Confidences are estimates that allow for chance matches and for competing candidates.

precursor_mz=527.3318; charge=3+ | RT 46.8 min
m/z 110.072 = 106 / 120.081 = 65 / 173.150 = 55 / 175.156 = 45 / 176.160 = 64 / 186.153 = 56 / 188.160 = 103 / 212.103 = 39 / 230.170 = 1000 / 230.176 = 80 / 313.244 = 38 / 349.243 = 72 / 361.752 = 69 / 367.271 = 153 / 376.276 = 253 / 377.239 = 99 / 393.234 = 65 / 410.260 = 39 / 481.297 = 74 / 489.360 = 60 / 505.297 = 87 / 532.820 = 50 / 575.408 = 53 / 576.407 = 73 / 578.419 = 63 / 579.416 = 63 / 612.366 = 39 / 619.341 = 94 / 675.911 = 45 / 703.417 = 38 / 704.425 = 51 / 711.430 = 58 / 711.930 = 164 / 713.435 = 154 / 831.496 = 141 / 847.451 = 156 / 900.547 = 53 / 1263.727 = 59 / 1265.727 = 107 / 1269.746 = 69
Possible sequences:
1. [+229.1629]-FQNLDK[+229.1629]K[+229.1629], 0.99
PTMs: a TMT 6/10/11-plex tag on the N-terminus, a TMT 6/10/11-plex tag on K6 and a TMT 6/10/11-plex tag on K7
Chemical formula: C64[13C]12H125N14[15N]3O18
Cleavages seen: 5 of 6
Protein match: Actin-related protein 2/3 complex subunit 1B (ARPC1B, O15143)
Location: 302-308
Neutral mass: 1578.974 Da
Order not shown by the fragments: L4-D5
Peak annotations: 230.170 cleaved tag; 376.276 y1; 847.451 b5; 367.271 y2^2+; 377.239 b1; 619.341 b3; 505.297 b2; 349.243 a1; 120.081 imm F

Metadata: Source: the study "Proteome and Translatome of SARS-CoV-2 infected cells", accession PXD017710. The material is from Homo sapiens. Conditions of this sample: run type: fraction series; material: cells; fraction: 7. Proteolysis was carried out with trypsin. Instrument: Q Exactive HF (fragmentation by HCD).